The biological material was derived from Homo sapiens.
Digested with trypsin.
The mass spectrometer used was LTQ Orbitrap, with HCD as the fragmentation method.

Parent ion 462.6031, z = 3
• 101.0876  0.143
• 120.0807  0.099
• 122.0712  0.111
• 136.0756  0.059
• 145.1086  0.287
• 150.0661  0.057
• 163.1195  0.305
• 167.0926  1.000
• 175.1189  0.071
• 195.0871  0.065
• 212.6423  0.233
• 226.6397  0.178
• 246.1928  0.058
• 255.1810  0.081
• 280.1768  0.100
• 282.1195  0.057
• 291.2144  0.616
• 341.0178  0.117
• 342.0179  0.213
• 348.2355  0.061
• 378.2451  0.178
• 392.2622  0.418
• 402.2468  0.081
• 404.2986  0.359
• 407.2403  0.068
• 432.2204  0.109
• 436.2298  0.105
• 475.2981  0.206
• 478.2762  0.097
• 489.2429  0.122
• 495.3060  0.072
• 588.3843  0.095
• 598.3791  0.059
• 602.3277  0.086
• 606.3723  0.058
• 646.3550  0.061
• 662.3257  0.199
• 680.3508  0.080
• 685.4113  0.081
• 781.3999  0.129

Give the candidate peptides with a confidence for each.
1. [iTRAQ4plex]-TADGIVSH[Carbamidomethyl]LK[iTRAQ4plex], 0.90

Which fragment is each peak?
291.2144 y1, 404.2986 y2, 598.3791 y3, 685.4113 y4, 432.2204 b3, 489.2429 b4, 602.3277 b5, 145.1086 tag ion

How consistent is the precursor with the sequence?
By calculation the m/z is 462.6045, which means an error of -3.1 ppm.

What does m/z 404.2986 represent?
It is y2 at m/z 404.2986: the last 2 residues (LK), charge 1+.